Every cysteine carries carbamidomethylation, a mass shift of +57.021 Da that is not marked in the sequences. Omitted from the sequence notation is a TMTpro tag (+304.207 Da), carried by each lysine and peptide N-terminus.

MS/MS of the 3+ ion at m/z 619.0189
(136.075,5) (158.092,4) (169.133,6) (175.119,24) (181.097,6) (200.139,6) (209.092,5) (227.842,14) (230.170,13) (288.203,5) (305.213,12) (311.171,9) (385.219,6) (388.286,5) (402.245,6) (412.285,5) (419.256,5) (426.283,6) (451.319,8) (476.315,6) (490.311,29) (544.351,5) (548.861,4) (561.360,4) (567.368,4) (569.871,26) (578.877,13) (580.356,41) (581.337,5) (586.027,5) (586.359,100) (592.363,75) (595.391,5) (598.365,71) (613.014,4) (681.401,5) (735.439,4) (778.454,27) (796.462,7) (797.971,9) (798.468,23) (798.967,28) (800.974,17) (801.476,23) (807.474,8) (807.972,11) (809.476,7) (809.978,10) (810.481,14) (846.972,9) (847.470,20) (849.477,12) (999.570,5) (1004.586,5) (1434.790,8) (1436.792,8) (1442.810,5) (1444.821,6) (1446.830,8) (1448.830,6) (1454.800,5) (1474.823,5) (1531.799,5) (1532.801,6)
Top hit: NKQPT[Phospho]PVNIR 99%
PTMs: phosphorylation on T5 | Elemental formula: C66[13C]14H138N19[15N]4O24P | Precursor mass error: -1.4 ppm | Bond coverage: 7 of 9 | Protein match: Chromatin target of PRMT1 protein (CHTOP, Q9Y3Y2) | Precursor neutral mass: 1854.035 Da | Order not fixed by the main ion series: P4-T5, P6-V7
Fragment matches: y1 +R 175.119; y2 +I 288.203; y3 +N 402.245; y5 +PV 598.365; y9 1436.792; b1 +N 419.256; b2++ +K 426.283; b3++ +Q 490.311; y1-NH3 158.092; y3-NH3 385.219; y5-NH3 581.337; y6-H3PO4 681.401; y7-H3PO4 778.454; b5-H3PO4++ 580.356; b8-H3PO4++ 735.439; precursor-H3PO4+++ 586.359; precursor-H2O+++ 613.014; internal PVN 311.171; tag ion 305.213

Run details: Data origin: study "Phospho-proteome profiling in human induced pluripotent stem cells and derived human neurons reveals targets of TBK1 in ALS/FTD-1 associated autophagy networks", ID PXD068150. In terms of species, the sample is from Homo sapiens. Conditions of this sample: method: TMTpro 18-plex, Orbitrap HCD MS2. The digest was prepared with trypsin. MS/MS fragmentation: HCD.